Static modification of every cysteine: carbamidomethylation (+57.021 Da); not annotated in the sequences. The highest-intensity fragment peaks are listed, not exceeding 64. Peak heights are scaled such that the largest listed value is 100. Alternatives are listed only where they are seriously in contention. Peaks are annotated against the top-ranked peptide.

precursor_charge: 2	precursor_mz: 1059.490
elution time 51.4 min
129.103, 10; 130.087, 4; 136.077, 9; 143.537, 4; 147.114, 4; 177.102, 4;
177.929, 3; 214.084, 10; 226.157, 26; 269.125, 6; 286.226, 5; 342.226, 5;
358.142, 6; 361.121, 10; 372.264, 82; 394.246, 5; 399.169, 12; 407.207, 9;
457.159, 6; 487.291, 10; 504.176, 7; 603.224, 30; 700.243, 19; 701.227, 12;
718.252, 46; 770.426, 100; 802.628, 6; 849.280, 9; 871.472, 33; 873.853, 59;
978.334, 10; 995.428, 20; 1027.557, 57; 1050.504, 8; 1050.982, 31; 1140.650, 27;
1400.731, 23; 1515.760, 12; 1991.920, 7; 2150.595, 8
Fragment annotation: y1 +K = 147.114 | y3 +PK = 372.264 | y4 +D = 487.291 | y6 +PW = 770.426 | y7 +T = 871.472 | y9 +GV = 1027.557 | y10 +I = 1140.650 | y12 +ME = 1400.731 | y13 +D = 1515.760 | b3 +(+43.01)-N(+0.98)AM = 361.121 | b5 +NQ = 603.224 | b6 +D = 718.252 | b8 +ME = 978.334 | y1-18 = 129.103 | y1-17 = 130.087 | b6-18 = 700.243 | b6-17 = 701.227 | prec-17(2+) = 1050.982 | int. PK = 226.157 | int. PWD = 399.169 | int. QDME = 504.176
Putative IDs:
* (+43.01)-N(+0.98)AMNQDMEIGVTPWDPKK	95%
PTMs: carbamylation on the N-terminus and deamidation on N1; Molecular formula: C90H140N24O31S2; Calculated mass: 2116.9558 Da; Share of listed intensity explained: 75%; Backbone bonds with an ion: 10 of 17; From protein: G protein-activated inward rectifier potassium channel 4 (KCNJ5, P48544); Observed mass: 2116.965 Da

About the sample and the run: The sample analysed here came from Homo sapiens. The peptides result from digestion with trypsin. The spectra were recorded with HCD fragmentation.